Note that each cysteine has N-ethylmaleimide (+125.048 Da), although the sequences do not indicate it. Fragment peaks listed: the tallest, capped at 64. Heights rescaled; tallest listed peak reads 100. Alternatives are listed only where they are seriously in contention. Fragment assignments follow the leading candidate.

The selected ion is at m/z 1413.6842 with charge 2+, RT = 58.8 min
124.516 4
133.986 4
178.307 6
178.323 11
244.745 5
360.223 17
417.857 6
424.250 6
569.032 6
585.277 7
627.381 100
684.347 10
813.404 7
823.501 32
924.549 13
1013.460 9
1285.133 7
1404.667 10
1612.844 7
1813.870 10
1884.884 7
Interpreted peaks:
360.223,y4
627.381,y7 +PGL
823.501,y9 +PV
924.549,y10 +T
1612.844,y20
1813.870,y23 +GGS
1285.133,y30++
585.277,b5
684.347,b6 +V
813.404,b7 +E
1013.460,b9 +EA
1404.667,prec-H2O++
Top candidate: WAQQAVEEAGGSASGGGGSSGATPVPGLGVGK [90%]
Formula: C119H188N36O44
Error: -1.5 ppm
Intensity explained: 81%
Bonds covered: 10 of 31
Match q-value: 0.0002
Order not shown by the fragments: W1-A2, Q3-A5, E8-A9, G10-S12, A13-A22, P24-V25, P26-L28, G29-K32

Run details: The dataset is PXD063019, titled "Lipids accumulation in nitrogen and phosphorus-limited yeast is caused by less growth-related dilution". Species in the dataset: Yarrowia lipolytica and Rhodotorula toruloides. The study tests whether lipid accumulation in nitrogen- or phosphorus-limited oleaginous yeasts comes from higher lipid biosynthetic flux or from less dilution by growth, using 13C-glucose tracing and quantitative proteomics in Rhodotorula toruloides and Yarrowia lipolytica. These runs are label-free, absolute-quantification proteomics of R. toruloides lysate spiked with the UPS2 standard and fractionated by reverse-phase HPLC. Sample details: strain: IFO0880; material: cells; method: label-free data-dependent acquisition, Orbitrap Fusion Lumos. Proteolysis: trypsin. The experiment used HCD for fragmentation.